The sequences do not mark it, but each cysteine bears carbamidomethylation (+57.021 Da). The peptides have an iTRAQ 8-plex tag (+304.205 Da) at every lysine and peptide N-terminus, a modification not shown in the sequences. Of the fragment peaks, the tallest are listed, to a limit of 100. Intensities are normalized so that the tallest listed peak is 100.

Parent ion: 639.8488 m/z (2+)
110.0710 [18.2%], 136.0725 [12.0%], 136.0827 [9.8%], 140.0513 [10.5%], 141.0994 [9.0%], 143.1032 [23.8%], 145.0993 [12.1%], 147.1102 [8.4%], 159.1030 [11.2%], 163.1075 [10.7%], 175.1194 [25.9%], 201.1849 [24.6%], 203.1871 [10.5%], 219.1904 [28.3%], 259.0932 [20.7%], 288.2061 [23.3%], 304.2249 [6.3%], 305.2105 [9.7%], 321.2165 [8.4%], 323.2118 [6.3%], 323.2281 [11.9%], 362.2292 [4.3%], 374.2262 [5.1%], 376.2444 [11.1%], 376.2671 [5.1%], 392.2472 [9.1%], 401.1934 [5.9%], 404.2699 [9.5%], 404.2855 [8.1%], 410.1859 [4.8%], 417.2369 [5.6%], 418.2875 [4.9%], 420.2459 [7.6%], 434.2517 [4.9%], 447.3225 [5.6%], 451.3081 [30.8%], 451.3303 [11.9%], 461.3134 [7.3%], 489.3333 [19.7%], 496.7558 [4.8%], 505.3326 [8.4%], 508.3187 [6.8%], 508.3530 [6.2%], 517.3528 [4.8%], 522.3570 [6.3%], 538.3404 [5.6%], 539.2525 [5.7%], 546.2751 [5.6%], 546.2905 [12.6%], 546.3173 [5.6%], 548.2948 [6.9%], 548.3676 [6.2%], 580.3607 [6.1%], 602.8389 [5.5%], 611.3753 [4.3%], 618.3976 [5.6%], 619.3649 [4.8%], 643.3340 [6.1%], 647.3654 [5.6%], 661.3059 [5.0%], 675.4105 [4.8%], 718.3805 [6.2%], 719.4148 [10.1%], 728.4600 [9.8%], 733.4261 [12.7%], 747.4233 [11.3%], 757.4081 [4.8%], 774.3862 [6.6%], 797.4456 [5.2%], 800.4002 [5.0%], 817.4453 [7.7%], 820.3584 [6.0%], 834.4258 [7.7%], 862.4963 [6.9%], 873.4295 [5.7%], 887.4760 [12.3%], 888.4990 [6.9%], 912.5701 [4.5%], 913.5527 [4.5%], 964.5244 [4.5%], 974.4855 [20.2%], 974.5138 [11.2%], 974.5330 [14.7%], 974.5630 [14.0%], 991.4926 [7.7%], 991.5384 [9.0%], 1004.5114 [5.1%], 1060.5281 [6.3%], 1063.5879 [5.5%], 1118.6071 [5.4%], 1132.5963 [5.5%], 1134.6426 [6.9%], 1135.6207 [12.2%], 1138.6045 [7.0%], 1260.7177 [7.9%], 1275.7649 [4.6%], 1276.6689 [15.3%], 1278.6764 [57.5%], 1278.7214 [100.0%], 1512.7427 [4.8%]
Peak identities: 175.1194 is y1 +R, 288.2061 is y2 +L, 546.2905 is y4 +EE, 661.3059 is y5 +D, 774.3862 is y6 +L, 887.4760 is y7 +I, 392.2472 is b1 +S, 505.3326 is b2 +I, 733.4261 is b4 +LD, 862.4963 is b5 +E, 991.5384 is b6 +E, 1278.7214 is precursor
Proposed sequence: SILDEELR, weak, 45% / SIIDEELR, weak, 45%
Precursor neutral mass: 1277.683 Da

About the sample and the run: Derived from Arachis hypogaea. Recorded for this sample: run type: fraction series; material: shell; extract: high-pH reversed-phase peptide fraction; itraq channels: mixed treatment conditions. Cleaved with trypsin. Instrument: TripleTOF 5600.